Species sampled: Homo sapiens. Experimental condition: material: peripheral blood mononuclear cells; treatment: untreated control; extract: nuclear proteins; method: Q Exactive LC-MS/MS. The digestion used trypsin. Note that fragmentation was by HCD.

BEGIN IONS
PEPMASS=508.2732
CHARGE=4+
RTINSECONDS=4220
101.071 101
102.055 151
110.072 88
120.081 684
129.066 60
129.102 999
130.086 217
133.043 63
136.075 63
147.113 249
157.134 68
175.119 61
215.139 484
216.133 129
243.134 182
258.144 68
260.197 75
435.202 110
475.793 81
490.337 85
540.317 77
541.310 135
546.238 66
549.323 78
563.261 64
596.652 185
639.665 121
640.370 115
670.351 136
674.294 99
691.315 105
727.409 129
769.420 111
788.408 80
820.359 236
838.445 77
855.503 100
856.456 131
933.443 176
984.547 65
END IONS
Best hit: LEALRAEVSKLEQQC[+57.0215]QK
Confidence in the match: confident
Calculated mass: 2029.0626 Da | Taxon: Homo sapiens | Order not shown by the fragments: A3-K10, C15-Q16
Fragment assignments: {"y1": 147.113, "y3": 435.202, "y4": 563.261, "y5": 691.315, "y6": 820.359, "y7": 933.443, "y15(3+)": 596.652, "y16(3+)": 639.665, "b2": 243.134, "b10(2+)": 549.323, "y1-18": 129.102, "y1-17": 130.086, "y2-17": 258.144, "y4-17": 546.238, "y5-17": 674.294, "b10-18(2+)": 540.317, "a2": 215.139, "imm(Q)": 101.071, "imm(E)": 102.055, "imm(C(cam))": 133.043}